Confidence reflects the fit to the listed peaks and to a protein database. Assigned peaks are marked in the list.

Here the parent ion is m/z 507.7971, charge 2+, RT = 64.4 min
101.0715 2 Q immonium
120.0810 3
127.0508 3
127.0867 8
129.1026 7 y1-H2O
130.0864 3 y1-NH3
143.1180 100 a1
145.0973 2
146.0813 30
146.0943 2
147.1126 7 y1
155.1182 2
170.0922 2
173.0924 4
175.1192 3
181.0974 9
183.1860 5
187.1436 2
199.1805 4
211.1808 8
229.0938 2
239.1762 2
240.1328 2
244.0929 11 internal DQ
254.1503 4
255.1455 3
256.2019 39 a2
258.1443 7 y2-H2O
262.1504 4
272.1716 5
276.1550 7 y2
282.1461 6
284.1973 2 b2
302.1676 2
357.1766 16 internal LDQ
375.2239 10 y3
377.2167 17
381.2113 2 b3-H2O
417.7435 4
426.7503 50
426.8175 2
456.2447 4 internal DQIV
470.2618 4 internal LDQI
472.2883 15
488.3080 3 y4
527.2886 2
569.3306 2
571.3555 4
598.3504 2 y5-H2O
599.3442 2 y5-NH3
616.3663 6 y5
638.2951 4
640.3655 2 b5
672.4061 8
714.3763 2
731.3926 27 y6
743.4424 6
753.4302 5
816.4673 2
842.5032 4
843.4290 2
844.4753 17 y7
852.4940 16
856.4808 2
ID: (+57.02)-LLDQIVEK, 90%
PTMs: carbamidomethylation on the N-terminus; Calculated mass: 1013.5757 Da; Share of listed intensity explained: 52%; Bonds covered: 7 of 7; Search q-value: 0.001; Protein: Far upstream element-binding protein 1 (FUBP1, Q96AE4); Species: Homo sapiens; Measured neutral mass: 1013.580 Da

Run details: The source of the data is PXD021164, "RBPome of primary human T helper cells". Species: Homo sapiens. Sample conditions: material: CD4+ T helper cells (TH0 culture); treatment: UV crosslinking; extract: oligo-dT RNA interactome capture eluate, RNase treated. Digestion enzyme: trypsin. Fragment spectra were generated by HCD and measured on Q Exactive HF.